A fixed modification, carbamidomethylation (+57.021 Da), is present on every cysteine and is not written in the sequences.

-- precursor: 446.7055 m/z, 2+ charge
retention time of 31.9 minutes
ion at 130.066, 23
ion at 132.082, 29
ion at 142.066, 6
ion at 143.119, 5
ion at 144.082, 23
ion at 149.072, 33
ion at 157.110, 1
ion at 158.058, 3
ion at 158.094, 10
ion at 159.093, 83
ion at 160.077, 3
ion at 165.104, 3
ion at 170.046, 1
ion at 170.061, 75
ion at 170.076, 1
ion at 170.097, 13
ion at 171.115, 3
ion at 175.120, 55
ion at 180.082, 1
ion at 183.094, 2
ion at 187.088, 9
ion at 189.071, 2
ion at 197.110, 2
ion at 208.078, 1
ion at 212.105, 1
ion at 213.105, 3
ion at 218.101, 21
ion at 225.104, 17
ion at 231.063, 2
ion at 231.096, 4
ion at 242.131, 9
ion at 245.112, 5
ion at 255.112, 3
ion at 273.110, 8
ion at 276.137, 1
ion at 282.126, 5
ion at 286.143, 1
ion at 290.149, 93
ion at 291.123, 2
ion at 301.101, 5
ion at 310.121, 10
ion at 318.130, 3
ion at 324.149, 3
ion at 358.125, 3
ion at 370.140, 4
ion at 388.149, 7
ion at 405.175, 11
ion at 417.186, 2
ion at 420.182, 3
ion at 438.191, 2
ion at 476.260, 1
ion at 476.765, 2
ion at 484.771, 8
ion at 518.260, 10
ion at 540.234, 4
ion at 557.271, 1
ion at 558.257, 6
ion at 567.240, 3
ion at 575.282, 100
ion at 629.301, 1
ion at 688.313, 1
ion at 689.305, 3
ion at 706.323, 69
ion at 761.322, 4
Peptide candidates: {"WMGLN[+0.9840]DR": 0.99}
PTMs: deamidation on N5; Calculated mass: 891.3909 Da; Bond coverage: 6 of 6; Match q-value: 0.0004; Protein's organism: Homo sapiens; Residues whose order the peaks leave open: none
Peak labels: {"175.120": "y(1) +R", "290.149": "y(2) +D", "405.175": "y(3) +N[+0.9840]", "518.260": "y(4) +L", "575.282": "y(5) +G", "706.323": "y(6) +M", "318.130": "b(2) +WM", "157.110": "y(1)-H2O", "158.094": "y(1)-NH3", "388.149": "y(3)-NH3", "557.271": "y(5)-H2O", "558.257": "y(5)-NH3", "688.313": "y(6)-H2O", "438.191": "prec-NH3++", "143.119": "internal GL-CO", "171.115": "internal GL", "189.071": "internal MG", "231.063": "internal N[+0.9840]D", "286.143": "internal GLN[+0.9840]", "417.186": "internal MGLN[+0.9840]", "159.093": "W immonium"}

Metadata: Origin (species): Homo sapiens. Sample conditions: material: lens fiber cells; extract: urea-insoluble fraction. Digestion protease: trypsin. Acquired on Q Exactive with HCD.